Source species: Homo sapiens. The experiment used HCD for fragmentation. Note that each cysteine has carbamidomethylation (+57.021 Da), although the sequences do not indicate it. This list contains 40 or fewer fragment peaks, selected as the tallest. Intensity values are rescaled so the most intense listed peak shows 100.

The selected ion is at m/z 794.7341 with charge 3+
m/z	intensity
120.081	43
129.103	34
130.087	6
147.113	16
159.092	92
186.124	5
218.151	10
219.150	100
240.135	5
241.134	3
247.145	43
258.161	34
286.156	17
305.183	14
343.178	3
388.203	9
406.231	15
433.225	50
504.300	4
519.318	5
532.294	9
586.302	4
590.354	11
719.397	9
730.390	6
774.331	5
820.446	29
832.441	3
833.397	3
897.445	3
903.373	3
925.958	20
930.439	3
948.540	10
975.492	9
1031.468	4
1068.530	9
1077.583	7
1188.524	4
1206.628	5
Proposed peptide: FVWVGKDSQEEEKTEALTSAK [99%]
Formula: C105H164N26O37 | Theoretical neutral mass: 2381.1751 Da | Explained intensity: 93% | Source protein: Gelsolin (GSN, P06396) | Residues: 708-728 | Organism: Homo sapiens | Observed mass: 2381.180 Da | Order taken from the database: F1-V2, S8-E10
Fragment annotation: 120.081 (imm(F)) | 129.103 (y1-H2O) | 130.087 (y1-NH3) | 147.113 (y1) | 159.092 (imm(W)) | 186.124 (GK internal) | 218.151 (y2) | 219.150 (a2) | 247.145 (b2) | 258.161 (VW-CO internal) | 286.156 (VW internal) | 305.183 (y3) | 343.178 (WVG internal) | 406.231 (y4) | 433.225 (b3) | 504.300 (a4) | 519.318 (y5) | 532.294 (b4) | 590.354 (y6) | 719.397 (y7) | 820.446 (y8) | 832.441 (b7) | 833.397 (y15++) | 897.445 (y16++) | 925.958 (y17++) | 948.540 (y9) | 975.492 (y18++) | 1068.530 (y19++) | 1077.583 (y10) | 1206.628 (y11)